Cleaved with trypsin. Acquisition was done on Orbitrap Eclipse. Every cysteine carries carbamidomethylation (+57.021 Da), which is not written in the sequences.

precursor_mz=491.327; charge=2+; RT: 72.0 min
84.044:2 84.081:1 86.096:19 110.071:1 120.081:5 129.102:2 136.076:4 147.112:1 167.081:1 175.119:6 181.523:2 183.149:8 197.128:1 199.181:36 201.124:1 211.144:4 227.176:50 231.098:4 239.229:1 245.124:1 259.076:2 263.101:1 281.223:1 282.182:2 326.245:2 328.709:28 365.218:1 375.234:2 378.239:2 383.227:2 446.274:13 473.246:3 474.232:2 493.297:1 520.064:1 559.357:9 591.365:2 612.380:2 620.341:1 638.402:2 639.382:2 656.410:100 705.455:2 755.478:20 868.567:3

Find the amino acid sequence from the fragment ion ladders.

Precursor m/z 491.327 at 2+ works out to 980.639 Da neutral mass.

The y ladder begins at 19.018 (water plus a proton) and is read from the C-terminus:
y1 175.119: +156.101 = R
y3 375.234: +200.115 = a gap that fits L/I + S, or T + V (order open)
y4 446.274: +71.040 = A
y5 559.357: +113.083 = L/I
y6 656.410: +97.053 = P
y7 755.478: +99.068 = V
y8 868.567: +113.089 = L/I
Remainder from the last y ion to MH+: 113.08 = L/I

Starting from a proton (1.007), the b series reads from the N-terminus:
b2 227.176: +226.169 = perhaps L/I + L/I
b3 326.245: +99.069 = V

These singly charged ions give only part of the sequence: LLVPLA{200.115}R. I and L are not distinguished.

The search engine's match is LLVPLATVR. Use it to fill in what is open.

200.115 = TV (calculated 200.116)
The peptide's calculated mass is 980.638 Da.

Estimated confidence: 0.99
Peak assignments:
y6	656.41
b2	227.18
a2	199.18
y6++	328.71
y7	755.48
imm. L/I	86.10
y4	446.27
y5	559.36
int(PL-CO)	183.15
y1	175.12
int(PL)	211.14
y8	868.57
b3	326.25
y7++	378.24
y6-H2O	638.40
y6-NH3	639.38
int(PLA)	282.18
int(PLAT)	383.23
y3	375.23
int(TV)	201.12
int(VP)	197.13